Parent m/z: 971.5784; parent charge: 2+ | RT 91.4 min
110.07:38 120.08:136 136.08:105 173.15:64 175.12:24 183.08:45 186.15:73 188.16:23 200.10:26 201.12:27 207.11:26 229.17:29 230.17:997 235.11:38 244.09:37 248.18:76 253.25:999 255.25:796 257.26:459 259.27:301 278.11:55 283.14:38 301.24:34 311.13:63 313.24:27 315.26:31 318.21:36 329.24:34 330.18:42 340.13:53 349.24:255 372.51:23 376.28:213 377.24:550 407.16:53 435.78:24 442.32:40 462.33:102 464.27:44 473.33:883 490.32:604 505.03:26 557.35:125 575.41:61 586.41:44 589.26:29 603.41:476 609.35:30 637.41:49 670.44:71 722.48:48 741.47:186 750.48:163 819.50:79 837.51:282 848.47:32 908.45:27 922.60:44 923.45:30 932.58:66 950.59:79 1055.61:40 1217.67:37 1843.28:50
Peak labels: imm(F) (120.08) | imm(Y) (136.08) | internal-SL (201.12) | internal-FS-CO (207.11) | whole tag (230.17) | internal-FS (235.11) | internal-NE (244.09) | internal-YN (278.11) | a1 (349.24) | y1 (376.28) | b1 (377.24) | internal-YNE (407.16) | a2 (462.33) | y2 (473.33) | b2 (490.32) | a3 (575.41) | y3 (586.41) | b3 (603.41) | a4 (722.48) | b4 (750.48) | b5-H2O (819.50) | b5 (837.51) | a6 (922.60) | b6-H2O (932.58) | b6 (950.59)
Candidate: (tmt)-FLIFSLYNEIPK(tmt) (firm, 99%)
Mods: a TMT 6/10/11-plex tag on the N-terminus and a TMT 6/10/11-plex tag on K12
Calculated monoisotopic mass: 1941.1381 Da
Mass error: +2.1 ppm
Bond coverage: 9 of 11
Protein: Uncharacterized protein (KIW84_032929, A0A9D4XYV0)
Taxon: Pisum sativum
Neutral mass: 1941.142 Da

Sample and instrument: The specimen is from Lathyrus oleraceus subsp. oleraceus. The proteins were cleaved with trypsin. For these measurements the instrument was Q Exactive.